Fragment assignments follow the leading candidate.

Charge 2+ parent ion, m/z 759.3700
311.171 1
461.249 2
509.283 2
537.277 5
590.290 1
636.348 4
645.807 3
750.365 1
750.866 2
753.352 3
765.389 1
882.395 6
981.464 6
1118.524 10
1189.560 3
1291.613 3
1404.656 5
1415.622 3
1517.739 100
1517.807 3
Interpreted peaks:
- y4, 461.249
- y5, 590.290
- y6, 753.352
- y7, 882.395
- y8, 981.464
- y9, 1118.524
- y10, 1189.560
- y11^2, 645.807
- y12, 1404.656
- b5, 537.277
- b6, 636.348
- b7, 765.389
- b3-H2O, 311.171
- a5, 509.283
- p-H2O^2, 750.365
- p, 1517.739
- p-H2O^2 isotope, 750.866
Candidate peptides:
1. INTAHVEYETANR: 0.99
Mods: none
Formula: C64H100N20O23
Calculated monoisotopic mass: 1516.7270 Da
Precursor error: -1.0 ppm
Share of listed intensity explained: 95%
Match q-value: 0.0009
Source protein: Elongation factor Tu (tufA, Q99QM0)
Location: 63-75
Organism: Caulobacter vibrioides
Observed mass: 1516.725 Da
Order taken from the database: T10-R13

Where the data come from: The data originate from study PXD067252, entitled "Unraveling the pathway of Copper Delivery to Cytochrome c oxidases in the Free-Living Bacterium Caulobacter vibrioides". The sample under study is from Caulobacter vibrioides NA1000. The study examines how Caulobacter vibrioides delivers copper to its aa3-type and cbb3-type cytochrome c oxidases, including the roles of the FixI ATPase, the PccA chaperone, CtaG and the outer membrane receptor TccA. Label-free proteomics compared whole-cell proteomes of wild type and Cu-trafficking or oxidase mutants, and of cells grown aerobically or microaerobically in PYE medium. Sample details: strain: NA1000; material: whole cells. Protease: trypsin. Acquired on timsTOF Pro.